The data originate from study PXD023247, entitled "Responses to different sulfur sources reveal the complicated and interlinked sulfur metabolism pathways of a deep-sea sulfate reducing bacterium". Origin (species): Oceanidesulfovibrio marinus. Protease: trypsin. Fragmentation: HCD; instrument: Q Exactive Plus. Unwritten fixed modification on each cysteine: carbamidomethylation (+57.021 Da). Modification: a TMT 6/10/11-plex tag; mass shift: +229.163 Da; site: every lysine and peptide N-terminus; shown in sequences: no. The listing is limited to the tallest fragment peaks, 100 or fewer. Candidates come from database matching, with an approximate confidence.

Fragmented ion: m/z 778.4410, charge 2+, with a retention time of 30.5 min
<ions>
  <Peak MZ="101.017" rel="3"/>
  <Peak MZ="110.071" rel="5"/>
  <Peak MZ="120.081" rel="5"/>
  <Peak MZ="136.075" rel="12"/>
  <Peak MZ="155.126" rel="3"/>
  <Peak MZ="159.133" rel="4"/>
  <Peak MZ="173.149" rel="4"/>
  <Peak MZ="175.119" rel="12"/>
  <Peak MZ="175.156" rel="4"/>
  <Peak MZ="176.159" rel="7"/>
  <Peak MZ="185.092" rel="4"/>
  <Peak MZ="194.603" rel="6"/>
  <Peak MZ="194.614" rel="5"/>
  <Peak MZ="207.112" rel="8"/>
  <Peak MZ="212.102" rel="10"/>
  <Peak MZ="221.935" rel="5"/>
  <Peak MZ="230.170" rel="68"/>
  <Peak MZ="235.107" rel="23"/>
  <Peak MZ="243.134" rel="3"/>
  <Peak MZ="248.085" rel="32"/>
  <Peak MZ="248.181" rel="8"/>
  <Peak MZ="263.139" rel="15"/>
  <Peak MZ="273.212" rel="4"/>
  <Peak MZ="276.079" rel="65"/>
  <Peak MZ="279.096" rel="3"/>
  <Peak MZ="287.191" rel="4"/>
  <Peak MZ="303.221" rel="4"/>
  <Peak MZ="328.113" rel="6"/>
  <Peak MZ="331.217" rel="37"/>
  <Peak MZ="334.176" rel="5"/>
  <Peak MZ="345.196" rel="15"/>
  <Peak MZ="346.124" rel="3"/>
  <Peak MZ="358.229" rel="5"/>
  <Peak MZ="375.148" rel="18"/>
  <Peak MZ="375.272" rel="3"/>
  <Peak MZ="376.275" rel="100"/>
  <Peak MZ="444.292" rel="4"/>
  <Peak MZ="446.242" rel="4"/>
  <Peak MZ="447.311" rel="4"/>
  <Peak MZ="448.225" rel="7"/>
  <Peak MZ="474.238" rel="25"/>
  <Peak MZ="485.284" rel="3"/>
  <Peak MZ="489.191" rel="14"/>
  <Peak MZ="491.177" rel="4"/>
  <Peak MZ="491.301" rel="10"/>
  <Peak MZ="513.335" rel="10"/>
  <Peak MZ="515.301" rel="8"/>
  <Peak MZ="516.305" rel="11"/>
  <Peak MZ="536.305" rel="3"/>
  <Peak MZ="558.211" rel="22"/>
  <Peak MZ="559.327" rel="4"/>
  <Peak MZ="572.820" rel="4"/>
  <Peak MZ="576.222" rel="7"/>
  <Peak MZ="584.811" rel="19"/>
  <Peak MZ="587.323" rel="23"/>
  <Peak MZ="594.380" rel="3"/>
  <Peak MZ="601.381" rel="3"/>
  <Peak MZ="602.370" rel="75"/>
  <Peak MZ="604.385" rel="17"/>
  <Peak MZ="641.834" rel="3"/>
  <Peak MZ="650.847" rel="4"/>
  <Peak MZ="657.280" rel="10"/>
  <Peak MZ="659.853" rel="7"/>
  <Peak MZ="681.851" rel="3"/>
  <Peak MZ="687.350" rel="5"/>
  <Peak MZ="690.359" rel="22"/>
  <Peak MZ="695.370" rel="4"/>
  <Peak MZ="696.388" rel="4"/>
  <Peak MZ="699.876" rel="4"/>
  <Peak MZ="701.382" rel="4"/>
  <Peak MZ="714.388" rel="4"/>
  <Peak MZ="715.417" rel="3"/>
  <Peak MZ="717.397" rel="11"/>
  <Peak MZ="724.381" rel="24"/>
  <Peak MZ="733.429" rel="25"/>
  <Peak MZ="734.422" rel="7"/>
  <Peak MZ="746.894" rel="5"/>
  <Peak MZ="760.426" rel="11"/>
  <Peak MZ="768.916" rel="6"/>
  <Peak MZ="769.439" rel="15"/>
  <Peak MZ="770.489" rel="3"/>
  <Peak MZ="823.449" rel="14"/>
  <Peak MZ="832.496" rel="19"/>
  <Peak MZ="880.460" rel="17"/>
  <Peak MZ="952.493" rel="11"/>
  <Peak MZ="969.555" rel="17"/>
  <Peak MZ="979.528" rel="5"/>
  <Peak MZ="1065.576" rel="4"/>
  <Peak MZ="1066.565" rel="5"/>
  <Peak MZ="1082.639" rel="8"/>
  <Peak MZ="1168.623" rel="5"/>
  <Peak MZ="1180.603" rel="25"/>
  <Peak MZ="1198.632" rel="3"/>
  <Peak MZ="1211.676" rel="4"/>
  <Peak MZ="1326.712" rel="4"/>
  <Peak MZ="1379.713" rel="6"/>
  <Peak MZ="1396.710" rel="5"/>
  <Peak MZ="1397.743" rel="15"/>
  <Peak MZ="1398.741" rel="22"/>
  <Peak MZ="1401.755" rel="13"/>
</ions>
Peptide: DELHVELDK
Match confidence: 99%
Error: +1.0 ppm
Matched intensity: 38%
Bonds covered: 8 of 8
Neutral mass: 1554.867 Da
Residues the ladder does not order: none
Peak labels: 110.071 immonium H | 230.170 cleaved tag | 345.196 b1 | 376.275 y1 | 446.242 a2 | 474.238 b2 | 485.284 y6²⁺ | 491.301 y2 | 559.327 a3 | 587.323 b3 | 604.385 y3 | 696.388 a4 | 715.417 y4-H2O | 724.381 b4 | 733.429 y4 | 769.439 parent-H2O²⁺ | 823.449 b5 | 832.496 y5 | 952.493 b6 | 969.555 y6 | 1065.576 b7 | 1082.639 y7 | 1180.603 b8 | 1211.676 y8